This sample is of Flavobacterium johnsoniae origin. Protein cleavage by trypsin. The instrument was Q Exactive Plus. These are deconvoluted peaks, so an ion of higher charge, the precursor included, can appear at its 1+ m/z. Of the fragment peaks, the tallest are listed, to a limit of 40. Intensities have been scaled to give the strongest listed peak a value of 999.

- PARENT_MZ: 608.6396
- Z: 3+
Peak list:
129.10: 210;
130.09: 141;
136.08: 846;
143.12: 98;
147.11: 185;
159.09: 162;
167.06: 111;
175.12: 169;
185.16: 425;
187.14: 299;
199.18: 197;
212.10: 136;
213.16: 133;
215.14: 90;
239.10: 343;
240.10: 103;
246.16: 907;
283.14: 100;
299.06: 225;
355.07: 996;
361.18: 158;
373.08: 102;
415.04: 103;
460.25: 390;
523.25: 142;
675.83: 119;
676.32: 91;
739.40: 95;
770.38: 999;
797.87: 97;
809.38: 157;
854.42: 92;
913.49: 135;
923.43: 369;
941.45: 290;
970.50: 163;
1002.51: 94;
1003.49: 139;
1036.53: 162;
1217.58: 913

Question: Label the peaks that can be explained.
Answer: 175.12 y1, 246.16 y2, 361.18 y3, 460.25 y4, 770.38 y6, 970.50 y8, 675.83 y11^2, 213.16 b2, 739.40 b6, 854.42 b7, 941.45 b8, 797.87 y13-NH3^2, 923.43 b8-H2O, 1036.53 b9-H2O, 185.16 a2, 136.08 Imm-Y

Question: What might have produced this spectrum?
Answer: {"VIFNHQDSIYFVDAR": 0.99}

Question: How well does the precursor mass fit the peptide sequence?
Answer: m/z (calc) = 608.6407; error = -1.8 ppm.